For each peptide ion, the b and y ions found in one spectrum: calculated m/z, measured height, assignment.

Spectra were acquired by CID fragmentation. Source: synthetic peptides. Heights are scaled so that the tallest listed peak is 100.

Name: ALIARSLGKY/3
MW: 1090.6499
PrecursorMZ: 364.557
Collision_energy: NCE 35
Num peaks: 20
182.081 1 y1
185.128 11 b2
240.644 1 y4²⁺
263.179 1 b5²⁺
284.160 1 y5²⁺
298.213 2 b3
306.695 1 b6²⁺
310.176 1 y2
363.237 1 b7²⁺
369.250 1 b4
391.748 1 b8²⁺
397.730 9 y7²⁺
454.272 100 y8²⁺
480.282 1 y4
510.814 2 y9²⁺
525.351 1 b5
567.314 1 y5
612.383 1 b6
723.415 1 y6
794.452 1 y7

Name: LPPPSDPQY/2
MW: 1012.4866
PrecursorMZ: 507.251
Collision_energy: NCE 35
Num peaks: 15
182.081 94 y1
211.144 1 b2
308.197 2 b3
310.140 11 y2
405.250 1 b4
407.193 18 y3
492.282 83 b5
522.219 1 y4
607.309 8 b6
609.251 74 y5
704.361 45 b7
706.304 4 y6
803.357 2 y7
832.420 100 b8
900.410 96 y8

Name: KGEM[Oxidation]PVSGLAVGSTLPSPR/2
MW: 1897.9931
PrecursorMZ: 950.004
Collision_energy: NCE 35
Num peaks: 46
272.172 2 y2
315.166 4 b3
359.204 2 y3
456.257 44 y4
457.259 7 y9²⁺
458.234 2 b9²⁺
462.202 6 b4
543.287 3 b11²⁺
549.319 2 y11²⁺
559.254 2 b5
569.341 17 y5
571.797 3 b12²⁺
615.313 2 b13²⁺
621.346 1 y13²⁺
658.323 8 b6
670.388 11 y6
719.407 8 y15²⁺
722.379 2 b15²⁺
745.355 10 b7
757.420 20 y7
792.924 7 y16²⁺
802.376 8 b8
814.422 85 b17²⁺
814.442 85 y8
857.446 3 y17²⁺
862.948 4 b18²⁺
913.510 45 y9
915.460 12 b9
984.547 57 y10
986.498 8 b10
1085.566 15 b11
1097.631 17 y11
1142.587 5 b12
1154.653 56 y12
1229.620 5 b13
1241.685 74 y13
1330.667 4 b14
1340.753 10 y14
1437.806 100 y15
1443.751 17 b15
1540.804 1 b16
1584.841 7 y16
1627.836 4 b17
1713.884 1 y17
1724.889 1 b18
1770.906 3 y18

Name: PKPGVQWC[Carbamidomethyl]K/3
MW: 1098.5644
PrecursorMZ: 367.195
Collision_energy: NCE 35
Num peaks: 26
147.113 6 y1
154.075 1 y2²⁺
162.108 1 b3²⁺
190.618 1 b4²⁺
226.155 72 b2
240.152 16 b5²⁺
247.115 2 y3²⁺
304.182 4 b6²⁺
307.143 8 y2
311.144 30 y4²⁺
323.208 1 b3
360.679 6 y5²⁺
380.229 4 b4
389.189 1 y6²⁺
397.221 2 b7²⁺
437.716 100 y7²⁺
477.237 3 b8²⁺
479.298 5 b5
493.223 73 y3
501.763 47 y8²⁺
607.356 1 b6
621.281 22 y4
720.350 2 y5
777.371 3 y6
793.436 1 b7
874.424 1 y7

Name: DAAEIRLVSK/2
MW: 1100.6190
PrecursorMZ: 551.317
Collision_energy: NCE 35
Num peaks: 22
187.071 9 b2
234.145 24 y2
258.108 10 b3
328.672 1 b6²⁺
333.213 4 y3
358.245 7 y6²⁺
385.214 3 b7²⁺
387.151 8 b4
422.766 6 y7²⁺
446.297 6 y4
458.285 42 y8²⁺
478.264 1 b9²⁺
493.803 100 y9²⁺
500.235 2 b5
602.398 18 y5
656.336 9 b6
715.482 32 y6
769.420 12 b7
844.525 17 y7
868.489 60 b8
915.562 10 y8
955.521 20 b9

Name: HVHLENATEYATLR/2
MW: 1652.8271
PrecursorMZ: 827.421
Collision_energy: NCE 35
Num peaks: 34
237.135 3 b2
288.203 1 y2
374.194 1 b3
389.251 2 y3
401.204 1 b7²⁺
427.224 1 y7²⁺
460.288 3 y4
487.278 4 b4
516.249 1 b9²⁺
597.781 1 b10²⁺
616.320 7 b5
623.351 9 y5
633.299 1 b11²⁺
640.828 1 y11²⁺
683.823 1 b12²⁺
709.357 100 y12²⁺
730.363 3 b6
740.365 1 b13²⁺
752.394 4 y6
758.891 17 y13²⁺
801.400 7 b7
853.441 9 y7
902.448 1 b8
924.479 7 y8
1031.490 4 b9
1038.521 18 y9
1167.564 29 y10
1194.554 2 b10
1265.591 2 b11
1280.648 22 y11
1366.639 1 b12
1417.707 36 y12
1479.723 1 b13
1516.775 1 y13

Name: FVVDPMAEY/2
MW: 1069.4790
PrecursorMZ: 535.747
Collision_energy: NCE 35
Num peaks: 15
182.081 19 y1
247.144 3 b2
311.124 100 y2
346.213 3 b3
382.161 2 y3
461.239 7 b4
513.201 8 y4
558.292 1 b5
610.254 7 y5
689.333 4 b6
725.281 4 y6
760.370 58 b7
824.349 1 y7
889.412 35 b8
923.418 1 y8

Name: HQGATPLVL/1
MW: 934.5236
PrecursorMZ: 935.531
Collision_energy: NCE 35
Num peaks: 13
266.125 2 b2
323.146 2 b3
344.254 1 y3
394.183 7 b4
441.307 10 y4
495.231 39 b5
542.355 2 y5
592.284 1 b6
613.392 1 y6
670.413 3 y7
705.368 18 b7
798.472 13 y8
804.436 100 b8

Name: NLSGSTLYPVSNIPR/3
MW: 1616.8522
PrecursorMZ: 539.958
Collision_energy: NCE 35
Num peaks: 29
175.119 3 y1
228.134 11 b2
250.153 1 y4²⁺
272.172 15 y2
293.669 5 y5²⁺
315.166 3 b3
343.203 5 y6²⁺
372.188 3 b4
385.256 6 y3
391.730 100 y7²⁺
459.220 4 b5
473.261 23 y8²⁺
499.299 19 y4
560.267 4 b6
580.327 2 y10²⁺
586.331 30 y5
623.843 3 y11²⁺
652.354 11 y12²⁺
673.352 12 b7
685.399 10 y6
695.870 20 y13²⁺
752.412 3 y14²⁺
782.452 24 y7
836.415 27 b8
933.468 1 b9
945.515 2 y8
1032.536 1 b10
1119.568 1 b11
1233.611 1 b12

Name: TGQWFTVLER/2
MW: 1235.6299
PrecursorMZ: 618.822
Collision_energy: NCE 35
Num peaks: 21
175.119 3 y1
287.135 21 b3
304.162 15 y2
309.184 1 y5²⁺
382.719 2 y6²⁺
417.246 43 y3
473.214 38 b4
475.758 3 y7²⁺
516.314 26 y4
539.788 27 y8²⁺
568.298 12 y9²⁺
617.362 1 y5
620.283 1 b5
721.330 9 b6
764.430 90 y6
820.399 11 b7
933.483 11 b8
950.509 100 y7
1062.526 9 b9
1078.568 3 y8
1135.589 1 y9

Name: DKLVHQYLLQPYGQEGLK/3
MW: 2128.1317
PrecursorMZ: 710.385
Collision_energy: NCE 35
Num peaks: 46
244.129 1 b2
260.197 1 y2
287.663 1 y5²⁺
297.174 1 b5²⁺
316.174 1 y6²⁺
317.218 1 y3
357.213 1 b3
361.203 1 b6²⁺
397.706 1 y7²⁺
446.232 24 y8²⁺
446.261 24 y4
456.282 3 b4
499.277 9 b8²⁺
510.261 5 y9²⁺
555.819 13 b9²⁺
566.803 1 y10²⁺
574.320 2 y5
593.341 5 b5
619.848 100 b10²⁺
623.346 3 y11²⁺
631.341 10 y6
668.375 14 b11²⁺
704.877 1 y12²⁺
721.399 2 b6
749.906 4 b12²⁺
768.906 3 y13²⁺
778.417 1 b13²⁺
794.404 7 y7
837.436 6 y14²⁺
842.446 2 b14²⁺
884.462 3 b7
886.970 3 y15²⁺
891.457 83 y8
906.968 3 b15²⁺
935.478 4 b16²⁺
943.512 3 y16²⁺
992.020 6 b17²⁺
997.547 5 b8
1007.560 1 y17²⁺
1019.516 6 y9
1110.631 9 b9
1132.600 2 y10
1238.689 9 b10
1245.684 2 y11
1335.742 1 b11
1408.747 1 y12

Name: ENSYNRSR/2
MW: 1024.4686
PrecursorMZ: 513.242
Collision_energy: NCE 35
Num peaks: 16
175.119 7 y1
244.093 100 b2
262.151 5 y2
331.125 3 b3
348.183 4 y5²⁺
418.252 3 y3
426.186 7 b7²⁺
448.720 8 y7²⁺
494.188 9 b4
532.295 2 y4
608.231 4 b5
695.358 2 y5
764.332 56 b6
782.390 82 y6
851.364 5 b7
896.433 6 y7

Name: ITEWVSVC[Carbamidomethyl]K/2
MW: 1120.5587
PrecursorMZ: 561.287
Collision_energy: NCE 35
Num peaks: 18
215.139 17 b2
247.126 1 y4²⁺
296.660 1 y5²⁺
307.143 12 y2
344.182 6 b3
406.212 11 y3
454.221 7 y7²⁺
493.244 76 y4
504.745 11 y8²⁺
530.261 21 b4
592.312 44 y5
629.329 24 b5
716.361 4 b6
778.392 57 y6
815.430 3 b7
907.434 100 y7
975.460 5 b8
1008.482 19 y8